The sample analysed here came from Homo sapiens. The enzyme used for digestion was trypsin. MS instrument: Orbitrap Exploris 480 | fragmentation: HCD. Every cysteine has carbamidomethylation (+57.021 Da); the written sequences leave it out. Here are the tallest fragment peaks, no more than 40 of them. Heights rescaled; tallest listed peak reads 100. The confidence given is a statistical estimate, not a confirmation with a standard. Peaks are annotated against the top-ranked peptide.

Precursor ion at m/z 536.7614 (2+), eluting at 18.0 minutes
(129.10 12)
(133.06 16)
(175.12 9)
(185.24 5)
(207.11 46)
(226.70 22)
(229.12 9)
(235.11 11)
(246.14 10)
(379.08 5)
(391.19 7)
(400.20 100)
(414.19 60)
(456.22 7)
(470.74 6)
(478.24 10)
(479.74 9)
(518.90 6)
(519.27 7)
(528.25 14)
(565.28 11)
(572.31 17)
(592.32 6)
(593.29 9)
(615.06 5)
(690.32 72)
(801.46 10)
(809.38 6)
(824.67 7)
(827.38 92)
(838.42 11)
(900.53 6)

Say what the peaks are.
133.06 y1+ +N; 246.14 y2+ +L; 838.42 y7+; 235.11 b2+ +SF; 478.24 b4+ +SR; 690.32 b6+ +PD; 827.38 b7+ +H; 414.19 b7++; 470.74 b8++ +L; 229.12 y2-NH3+; 809.38 b7-H2O+; 207.11 a2+; 528.25 precursor-NH3++; 456.22 internal-SRPD

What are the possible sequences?
1. SFSRPDHLN	0.98

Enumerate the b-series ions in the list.
b2, b4, b6, b7 and b8.

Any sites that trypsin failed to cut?
Missed sites: 0.

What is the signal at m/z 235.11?
That's b2+ at m/z 235.11, in other words the first 2 residues (SF), charge 1+.